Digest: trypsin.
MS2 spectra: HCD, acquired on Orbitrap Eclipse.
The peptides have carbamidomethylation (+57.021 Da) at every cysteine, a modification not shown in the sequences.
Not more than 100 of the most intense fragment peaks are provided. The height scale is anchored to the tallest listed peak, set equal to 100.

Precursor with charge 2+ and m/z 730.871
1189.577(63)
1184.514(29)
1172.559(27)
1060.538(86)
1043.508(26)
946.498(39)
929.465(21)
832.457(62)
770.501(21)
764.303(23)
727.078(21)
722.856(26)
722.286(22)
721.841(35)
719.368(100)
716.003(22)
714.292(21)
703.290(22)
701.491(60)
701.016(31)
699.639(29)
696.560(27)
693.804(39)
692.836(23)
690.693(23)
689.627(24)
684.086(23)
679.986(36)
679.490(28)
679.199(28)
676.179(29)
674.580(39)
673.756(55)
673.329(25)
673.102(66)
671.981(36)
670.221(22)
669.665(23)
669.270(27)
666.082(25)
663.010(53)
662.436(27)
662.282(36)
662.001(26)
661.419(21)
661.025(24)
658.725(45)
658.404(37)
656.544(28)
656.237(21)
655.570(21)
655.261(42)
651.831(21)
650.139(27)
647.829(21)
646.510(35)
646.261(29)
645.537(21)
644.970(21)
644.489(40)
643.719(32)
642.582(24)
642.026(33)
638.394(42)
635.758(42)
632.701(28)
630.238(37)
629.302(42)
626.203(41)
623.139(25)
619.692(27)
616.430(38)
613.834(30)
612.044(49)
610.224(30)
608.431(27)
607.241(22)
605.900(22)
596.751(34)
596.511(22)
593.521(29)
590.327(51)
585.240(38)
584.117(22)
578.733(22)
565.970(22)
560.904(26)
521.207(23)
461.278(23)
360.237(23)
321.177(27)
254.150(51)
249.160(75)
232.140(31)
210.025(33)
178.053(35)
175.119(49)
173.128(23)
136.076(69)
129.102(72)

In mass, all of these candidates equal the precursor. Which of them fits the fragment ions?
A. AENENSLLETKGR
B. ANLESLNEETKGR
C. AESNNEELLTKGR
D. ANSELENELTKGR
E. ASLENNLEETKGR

Final answer: E, ASLENNLEETKGR.

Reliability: almost certain
Annotated peaks:
175.119,y1
232.140,y2
254.150,b3-H2O
360.237,y3
461.278,y4
590.327,y5
651.831,y11(2+)
719.368,y6
832.457,y7
929.465,y8-NH3
946.498,y8
1043.508,y9-NH3
1060.538,y9
1172.559,y10-NH3
1189.577,y10